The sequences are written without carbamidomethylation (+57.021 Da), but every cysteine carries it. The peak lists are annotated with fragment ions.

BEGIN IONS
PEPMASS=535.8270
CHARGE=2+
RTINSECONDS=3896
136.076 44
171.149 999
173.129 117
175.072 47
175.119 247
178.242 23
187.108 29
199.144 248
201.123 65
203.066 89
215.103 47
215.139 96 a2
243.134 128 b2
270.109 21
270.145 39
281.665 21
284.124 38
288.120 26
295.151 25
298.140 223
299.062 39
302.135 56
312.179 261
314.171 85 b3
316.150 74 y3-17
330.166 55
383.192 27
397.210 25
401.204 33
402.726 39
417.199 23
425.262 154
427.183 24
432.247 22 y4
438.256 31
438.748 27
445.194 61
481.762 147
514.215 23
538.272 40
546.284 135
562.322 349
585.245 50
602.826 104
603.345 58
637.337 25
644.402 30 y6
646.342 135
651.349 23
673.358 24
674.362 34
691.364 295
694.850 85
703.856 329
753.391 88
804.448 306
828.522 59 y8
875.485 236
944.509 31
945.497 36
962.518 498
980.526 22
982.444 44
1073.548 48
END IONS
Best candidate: LEALLVVADK - 90%
Mods: none
Theoretical neutral mass: 1069.6383 Da
Precursor mass error: +1.1 ppm
Matched intensity: 7%
Bond coverage: 4 of 9
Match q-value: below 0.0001
Source protein: ATP-dependent protease subunit HslV (hslV, Q2RJP6)
Organism: Moorella thermoacetica
Order taken from the database: L1-E2, L5-V6, V7-K10

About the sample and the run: The origin of the sample is Moorella thermoacetica ATCC 39073. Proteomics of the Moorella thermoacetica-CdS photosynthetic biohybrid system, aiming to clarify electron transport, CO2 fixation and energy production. Recorded for this sample: strain: ATCC 39073. Proteins were subjected to digestion with trypsin. Acquisition details: instrument Orbitrap Fusion Lumos, fragmentation HCD.